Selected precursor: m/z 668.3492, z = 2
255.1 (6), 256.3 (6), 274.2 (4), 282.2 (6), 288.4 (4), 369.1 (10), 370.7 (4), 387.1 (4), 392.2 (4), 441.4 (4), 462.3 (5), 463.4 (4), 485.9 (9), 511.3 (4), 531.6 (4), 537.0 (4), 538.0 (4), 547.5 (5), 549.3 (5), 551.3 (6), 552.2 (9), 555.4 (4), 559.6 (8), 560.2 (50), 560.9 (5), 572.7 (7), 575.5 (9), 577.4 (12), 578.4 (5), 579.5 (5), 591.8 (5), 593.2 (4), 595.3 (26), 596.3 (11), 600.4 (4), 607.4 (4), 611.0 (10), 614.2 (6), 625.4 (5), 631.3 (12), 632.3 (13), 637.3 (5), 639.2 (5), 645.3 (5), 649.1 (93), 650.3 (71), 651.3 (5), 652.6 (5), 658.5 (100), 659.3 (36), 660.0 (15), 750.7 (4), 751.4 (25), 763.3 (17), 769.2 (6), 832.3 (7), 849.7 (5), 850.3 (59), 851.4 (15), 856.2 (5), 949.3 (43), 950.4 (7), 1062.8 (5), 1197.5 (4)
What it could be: {"DASLVVTTSGDHK(+6.02)": "confident"}
Molecular formula: C49[13C]6H92N16O22
Calculated mass: 1334.6773 Da
Bond coverage: 7 of 12
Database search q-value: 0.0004
Protein match: Angio-associated migratory cell protein (Aamp, J3QN89)
Residues: 413-425
Organism: Mus musculus
Explained peaks:
y_5: 549.3
y_7: 751.4
y_8: 850.3
y_9: 949.3
y_10++: 531.6
y_11++: 575.5
y_12++: 611.0
b_5: 485.9
y_6-H2O: 632.3
y_8-H2O: 832.3
b_4-H2O: 369.1
b_8-H2O: 769.2
b_9-H2O: 856.2
p-NH3++: 660.0
y_8 isotope: 851.4
y_9 isotope: 950.4

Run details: Species sampled: Mus musculus. Conditions of this sample: strain: TtT/GF; material: cultured cells; silac mix: vehicle (light) and SB431542 TGFβ receptor I inhibitor (heavy); fraction: fraction 7. The protease here was trypsin. Analysis was carried out on LTQ Orbitrap. Expect fragment mass errors of up to 0.5 m/z.